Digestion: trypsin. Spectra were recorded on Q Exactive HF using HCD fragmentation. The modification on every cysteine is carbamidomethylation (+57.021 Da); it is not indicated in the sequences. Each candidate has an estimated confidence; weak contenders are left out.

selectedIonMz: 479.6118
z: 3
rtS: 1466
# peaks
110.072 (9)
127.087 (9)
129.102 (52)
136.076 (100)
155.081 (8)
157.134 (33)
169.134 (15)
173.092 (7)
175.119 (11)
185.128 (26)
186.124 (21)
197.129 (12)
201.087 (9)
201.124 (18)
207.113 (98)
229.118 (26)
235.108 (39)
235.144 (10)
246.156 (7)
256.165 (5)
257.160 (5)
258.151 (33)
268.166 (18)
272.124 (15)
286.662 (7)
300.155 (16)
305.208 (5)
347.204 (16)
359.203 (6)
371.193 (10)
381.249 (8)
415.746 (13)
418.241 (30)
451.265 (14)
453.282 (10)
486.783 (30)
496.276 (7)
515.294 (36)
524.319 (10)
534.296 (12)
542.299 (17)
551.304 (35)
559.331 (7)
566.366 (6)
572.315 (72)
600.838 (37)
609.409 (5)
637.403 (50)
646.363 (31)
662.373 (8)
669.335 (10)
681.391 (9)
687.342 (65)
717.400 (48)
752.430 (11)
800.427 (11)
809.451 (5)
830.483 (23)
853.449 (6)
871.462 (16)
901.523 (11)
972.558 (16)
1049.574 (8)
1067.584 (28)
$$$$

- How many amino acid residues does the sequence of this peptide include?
  15 residues long.

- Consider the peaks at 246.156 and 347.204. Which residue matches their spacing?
  The difference is 101.048, which corresponds to threonine (T), residue mass 101.048.

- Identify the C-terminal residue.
  Arginine (R).

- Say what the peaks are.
  y1 +R 175.119
y2 +A 246.156
y3 +T 347.204
y4 +A 418.241
y5 +P 515.294
y5(2+) 258.151
y6 +G 572.315
y6(2+) 286.662
y7 +D 687.342
y8 +I 800.427
y9 +A 871.462
y11 +PV 1067.584
y11(2+) 534.296
y14(2+) +AGK 662.373
b2 +IA 185.128
b6 566.366
b7 +A 637.403
y7-H2O 669.335
y9-H2O 853.449
y11-H2O 1049.574
a2 157.134
a7 609.409
AGK internal 257.160
PVA internal 268.166
AID internal 300.155
PVAI internal 381.249
PVAID internal 496.276

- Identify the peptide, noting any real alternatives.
  #1 IAGKPVAIDGPATAR	0.99
Likely also present: AYVEAALASQQRK/3 at m/z 478.93, with b2 235.108, y4 559.331, y5 646.363, y6 717.400, y7 830.483, y8 901.523, y9 972.558